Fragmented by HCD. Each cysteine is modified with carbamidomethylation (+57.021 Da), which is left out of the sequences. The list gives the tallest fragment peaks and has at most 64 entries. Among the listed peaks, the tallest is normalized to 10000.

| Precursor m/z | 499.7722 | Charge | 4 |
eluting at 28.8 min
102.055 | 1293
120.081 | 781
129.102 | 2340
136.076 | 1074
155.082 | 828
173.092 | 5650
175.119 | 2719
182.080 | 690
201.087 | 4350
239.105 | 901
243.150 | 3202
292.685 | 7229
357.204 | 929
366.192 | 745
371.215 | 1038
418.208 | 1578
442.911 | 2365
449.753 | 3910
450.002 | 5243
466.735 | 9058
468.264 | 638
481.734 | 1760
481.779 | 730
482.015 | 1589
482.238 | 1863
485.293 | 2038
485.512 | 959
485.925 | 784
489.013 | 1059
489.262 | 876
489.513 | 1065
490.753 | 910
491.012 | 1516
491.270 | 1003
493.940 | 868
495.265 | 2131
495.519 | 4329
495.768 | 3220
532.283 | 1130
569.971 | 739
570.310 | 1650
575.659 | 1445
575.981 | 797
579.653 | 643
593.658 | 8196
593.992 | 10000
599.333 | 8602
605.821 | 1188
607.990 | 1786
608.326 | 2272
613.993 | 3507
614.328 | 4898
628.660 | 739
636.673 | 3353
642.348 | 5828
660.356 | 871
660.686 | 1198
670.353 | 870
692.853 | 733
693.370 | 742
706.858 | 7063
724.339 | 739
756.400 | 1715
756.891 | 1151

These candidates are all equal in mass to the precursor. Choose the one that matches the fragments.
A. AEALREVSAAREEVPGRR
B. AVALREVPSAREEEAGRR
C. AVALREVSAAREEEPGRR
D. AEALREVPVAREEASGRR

AEALREVSAAREEVPGRR, listed as A. b and y ions that find a matching peak: 15 for A, 3 for B, 7 for C and 10 for D.

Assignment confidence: 99%
Fragment matches: y1 +R (175.119), y4 +PGR (485.293), y4++ (243.150), y5++ +V (292.685), y6++ +E (357.204), y11++ (614.328), y12+++ +V (442.911), y13+++ +E (485.925), y15+++ +LR (575.659), y16+++ +A (599.333), y16++++ (449.753), y17++++ +E (482.015), b2 +AE (201.087), b6 (670.353), b13++ (706.858), b14++ +V (756.400), b17+++ +PGR (607.990), y3-NH3 (371.215), y4-NH3 (468.264), y8-NH3++ (491.270), y11-NH3++ (605.821), a2 (173.092), parent-H2O++++ (495.265), parent-NH3++++ (495.519), int(PG) (155.082), immonium E (102.055), y16++++ 13C (450.002), parent-NH3++++ 13C (495.768), b17+++ 13C (608.326)